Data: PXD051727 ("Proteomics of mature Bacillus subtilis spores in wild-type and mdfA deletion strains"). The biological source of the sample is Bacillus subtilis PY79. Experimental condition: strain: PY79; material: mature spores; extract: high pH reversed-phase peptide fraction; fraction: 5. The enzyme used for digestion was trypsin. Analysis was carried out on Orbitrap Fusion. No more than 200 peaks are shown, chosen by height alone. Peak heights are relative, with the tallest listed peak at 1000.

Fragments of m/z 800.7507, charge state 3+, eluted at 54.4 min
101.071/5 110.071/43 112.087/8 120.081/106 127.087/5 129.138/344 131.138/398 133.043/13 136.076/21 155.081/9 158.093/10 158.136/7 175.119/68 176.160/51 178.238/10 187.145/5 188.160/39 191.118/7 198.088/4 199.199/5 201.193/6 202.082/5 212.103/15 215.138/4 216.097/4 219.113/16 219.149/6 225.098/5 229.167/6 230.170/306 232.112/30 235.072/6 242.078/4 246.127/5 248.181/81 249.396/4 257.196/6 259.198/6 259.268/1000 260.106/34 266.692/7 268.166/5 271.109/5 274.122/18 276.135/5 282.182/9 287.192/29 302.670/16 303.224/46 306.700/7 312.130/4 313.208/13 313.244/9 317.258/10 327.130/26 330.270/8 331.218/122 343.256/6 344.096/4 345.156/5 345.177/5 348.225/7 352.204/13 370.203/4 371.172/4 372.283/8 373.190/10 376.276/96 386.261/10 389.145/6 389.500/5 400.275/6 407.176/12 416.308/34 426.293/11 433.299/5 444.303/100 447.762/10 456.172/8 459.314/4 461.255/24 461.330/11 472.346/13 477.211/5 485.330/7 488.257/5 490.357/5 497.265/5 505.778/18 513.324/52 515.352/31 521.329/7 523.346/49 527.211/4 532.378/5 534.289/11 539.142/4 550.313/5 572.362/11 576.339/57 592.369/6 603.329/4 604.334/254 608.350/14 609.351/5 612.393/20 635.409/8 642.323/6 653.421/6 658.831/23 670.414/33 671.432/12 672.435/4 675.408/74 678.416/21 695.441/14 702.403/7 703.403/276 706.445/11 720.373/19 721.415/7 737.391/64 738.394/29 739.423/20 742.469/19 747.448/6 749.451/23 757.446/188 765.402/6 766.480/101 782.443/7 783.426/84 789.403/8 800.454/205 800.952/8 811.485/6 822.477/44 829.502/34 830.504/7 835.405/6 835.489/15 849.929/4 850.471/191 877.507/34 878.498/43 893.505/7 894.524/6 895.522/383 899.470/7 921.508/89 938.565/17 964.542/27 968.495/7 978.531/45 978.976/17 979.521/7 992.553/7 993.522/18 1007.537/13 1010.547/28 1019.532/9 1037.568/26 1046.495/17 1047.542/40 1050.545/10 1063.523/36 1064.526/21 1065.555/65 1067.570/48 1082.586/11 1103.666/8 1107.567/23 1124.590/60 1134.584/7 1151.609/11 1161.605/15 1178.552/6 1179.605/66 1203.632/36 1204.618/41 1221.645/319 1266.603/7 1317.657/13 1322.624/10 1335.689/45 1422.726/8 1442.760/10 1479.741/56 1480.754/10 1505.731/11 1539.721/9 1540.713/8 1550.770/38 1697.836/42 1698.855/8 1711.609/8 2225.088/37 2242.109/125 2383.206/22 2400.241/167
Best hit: (+229.16)-TIC(+57.02)VFAGSNPGGN(+0.98)EAYK(+229.16)R
Assignment confidence: very high
Modifications: a TMT 6/10/11-plex tag on the N-terminus, carbamidomethylation on C3, deamidation on N13 and a TMT 6/10/11-plex tag on K17 | Theoretical neutral mass: 2399.2309 Da | Mass error: -0.3 ppm | Matched intensity: 60% | Cleavages seen: 17 of 17 | Protein's organism: Bacillus subtilis | Neutral mass: 2399.230 Da
Annotated peaks:
| m/z | ion |
|---|---|
| 175.119 | y1+ |
| 532.378 | y2+ |
| 266.692 | y2++ |
| 695.441 | y3+ |
| 348.225 | y3++ |
| 766.480 | y4+ |
| 895.522 | y5+ |
| 1010.547 | y6+ |
| 505.778 | y6++ |
| 1067.570 | y7+ |
| 534.289 | y7++ |
| 1124.590 | y8+ |
| 1221.645 | y9+ |
| 1335.689 | y10+ |
| 1422.726 | y11+ |
| 1479.741 | y12+ |
| 1550.770 | y13+ |
| 1697.836 | y14+ |
| 978.976 | y16++ |
| 331.218 | b1+ |
| 444.303 | b2+ |
| 604.334 | b3+ |
| 703.403 | b4+ |
| 850.471 | b5+ |
| 921.508 | b6+ |
| 978.531 | b7+ |
| 1065.555 | b8+ |
| 1179.605 | b9+ |
| 1505.731 | b13+ |
| 158.093 | y1-NH3+ |
| 515.352 | y2-NH3+ |
| 678.416 | y3-NH3+ |
| 749.451 | y4-NH3+ |
| 877.507 | y5-H2O+ |
| 878.498 | y5-NH3+ |
| 993.522 | y6-NH3+ |
| 497.265 | y6-NH3++ |
| 1050.545 | y7-NH3+ |
| 1107.567 | y8-NH3+ |
| 1203.632 | y9-H2O+ |
| 1204.618 | y9-NH3+ |
| 426.293 | b2-H2O+ |
| 1047.542 | b8-H2O+ |
| 1161.605 | b9-H2O+ |
| 303.224 | a1+ |
| 416.308 | a2+ |
| 576.339 | a3+ |
| 675.408 | a4+ |
| 822.477 | a5+ |
| 1037.568 | a8+ |
| 1151.609 | a9+ |
| 2400.241 | p+ |
| 127.087 | internal-PG-CO |
| 155.081 | internal-PG |
| 191.118 | internal-FA-CO |
| 198.088 | internal-AGS-H2O |
| 202.082 | internal-SN |
| 212.103 | internal-NP |
| 216.097 | internal-AGS |
| 219.113 | internal-FA |
| 232.112 | internal-C(+57.02)V-CO |
| 246.127 | internal-IC(+57.02)-CO |
| 260.106 | internal-C(+57.02)V |
| 274.122 | internal-IC(+57.02) |
| 276.135 | internal-FAG |
| 327.130 | internal-PGGN(+0.98) |
| 373.190 | internal-IC(+57.02)V |
| 407.176 | internal-C(+57.02)VF |
| 456.172 | internal-PGGN(+0.98)E |
| 521.329 | internal-YK(+229.16) |
| 527.211 | internal-PGGN(+0.98)EA |
| 592.369 | internal-AYK(+229.16) |
| 721.415 | internal-EAYK(+229.16) |
| 112.087 | Imm-R-NH3 |
| 120.081 | Imm-F |
| 133.043 | Imm-C(cam) |
| 136.076 | Imm-Y |
| 230.170 | intact tag |
| 129.138 | reporter |
| 131.138 | reporter |
| 1480.754 | y12+ isotope |